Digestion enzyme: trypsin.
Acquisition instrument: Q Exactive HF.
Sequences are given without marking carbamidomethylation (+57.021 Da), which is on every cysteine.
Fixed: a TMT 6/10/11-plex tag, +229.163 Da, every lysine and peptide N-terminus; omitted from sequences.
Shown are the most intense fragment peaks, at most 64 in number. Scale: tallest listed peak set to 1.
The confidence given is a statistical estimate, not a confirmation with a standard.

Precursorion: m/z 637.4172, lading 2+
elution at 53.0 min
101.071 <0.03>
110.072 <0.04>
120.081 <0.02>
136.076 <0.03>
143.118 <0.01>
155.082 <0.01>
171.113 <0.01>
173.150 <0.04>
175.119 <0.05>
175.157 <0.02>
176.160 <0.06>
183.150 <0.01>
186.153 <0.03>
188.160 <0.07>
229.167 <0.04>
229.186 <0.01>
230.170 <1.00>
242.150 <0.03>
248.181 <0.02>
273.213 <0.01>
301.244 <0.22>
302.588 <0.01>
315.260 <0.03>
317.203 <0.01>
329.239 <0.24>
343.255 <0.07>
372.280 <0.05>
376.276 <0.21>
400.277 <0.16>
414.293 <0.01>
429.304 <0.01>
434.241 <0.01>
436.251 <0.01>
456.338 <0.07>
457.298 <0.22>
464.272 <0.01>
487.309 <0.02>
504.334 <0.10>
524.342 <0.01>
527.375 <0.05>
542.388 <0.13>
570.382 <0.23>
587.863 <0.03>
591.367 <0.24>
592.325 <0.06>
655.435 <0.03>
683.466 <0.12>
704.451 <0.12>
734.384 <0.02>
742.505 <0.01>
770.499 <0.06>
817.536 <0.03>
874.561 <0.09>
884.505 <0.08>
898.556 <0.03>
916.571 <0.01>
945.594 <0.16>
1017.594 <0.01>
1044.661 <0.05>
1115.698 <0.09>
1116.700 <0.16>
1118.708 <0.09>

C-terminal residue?
K = lysine.

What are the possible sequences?
VAGLLSQK 99%

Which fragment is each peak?
imm. Q (101.071), int GL-CO (143.118), int GL (171.113), tag ion (230.170), int AGL (242.150), a1 (301.244), b1 (329.239), a2 (372.280), y1 (376.276), b2 (400.277), a3 (429.304), b3 (457.298), y2-NH3 (487.309), y2 (504.334), a4 (542.388), b4 (570.382), y3 (591.367), b5 (683.466), y4 (704.451), a6 (742.505), b6 (770.499), y5 (817.536), y6 (874.561), b7 (898.556), y7 (945.594)

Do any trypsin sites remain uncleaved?
None were missed.